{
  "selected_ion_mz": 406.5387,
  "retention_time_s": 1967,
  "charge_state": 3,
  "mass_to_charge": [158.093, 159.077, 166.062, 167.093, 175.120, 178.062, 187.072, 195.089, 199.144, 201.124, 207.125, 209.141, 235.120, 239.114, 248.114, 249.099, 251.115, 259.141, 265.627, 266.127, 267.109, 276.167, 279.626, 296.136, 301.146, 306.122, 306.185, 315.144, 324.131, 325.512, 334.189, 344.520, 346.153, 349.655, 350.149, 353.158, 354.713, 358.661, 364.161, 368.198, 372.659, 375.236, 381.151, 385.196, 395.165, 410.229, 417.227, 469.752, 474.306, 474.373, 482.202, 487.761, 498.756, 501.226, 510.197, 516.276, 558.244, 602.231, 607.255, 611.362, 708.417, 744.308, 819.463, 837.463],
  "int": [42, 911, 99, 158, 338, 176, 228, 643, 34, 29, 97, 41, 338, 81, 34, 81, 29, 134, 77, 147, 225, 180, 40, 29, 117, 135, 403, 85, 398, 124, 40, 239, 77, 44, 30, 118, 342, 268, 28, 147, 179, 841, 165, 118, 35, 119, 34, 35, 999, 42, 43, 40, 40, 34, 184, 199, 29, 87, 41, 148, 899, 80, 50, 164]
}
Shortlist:
* DAGHEPHVVTR, probability 0.99
Precursor error: -0.5 ppm
Explained intensity: 86%
Bonds covered: 10 of 10
Source protein: Tetraacyldisaccharide 4'-kinase (lpxK, Q5LMW7)
Location: 74-84
Species: Ruegeria pomeroyi
Identified fragments: 474.306 y4; 159.077 a2; 708.417 y6; 375.236 y3; 195.089 int(GH); 306.185 y5(2+); 324.131 int(GHE); 354.713 y6(2+); 175.120 y1; 235.120 int(PH); 344.520 y9(3+); 187.072 b2; 267.109 int(HE); 516.276 y9(2+); 510.197 b5; 276.167 y2; 372.659 b7(2+); 381.151 b4; 837.463 y7; 167.093 int(GH-CO); 611.362 y5; 368.198 y10(3+); 266.127 int(AGH); 306.122 int(GHE-H2O); 259.141 y2-NH3; 325.512 y8(3+); 410.229 y7-H2O(2+); 353.158 a4; 207.125 int(PH-CO); 249.099 int(HE-H2O); 239.114 int(HE-CO); 744.308 b7; 346.153 int(HEP-H2O); 482.202 a5; 158.093 y1-NH3; 607.255 b6; 334.189 int(PHV); 487.761 y8(2+); 199.144 int(VV); 501.226 int(HEPH); 201.124 int(VT); 364.161 int(HEP)

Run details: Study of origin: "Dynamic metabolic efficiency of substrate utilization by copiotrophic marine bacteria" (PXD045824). The study's record names Alteromonas macleodii and Ruegeria pomeroyi DSS-3. Recorded for this sample: strain: DSS-3; material: cells; medium: acetate. Enzymatic digestion was performed using trypsin. The peptides were measured on Orbitrap Fusion.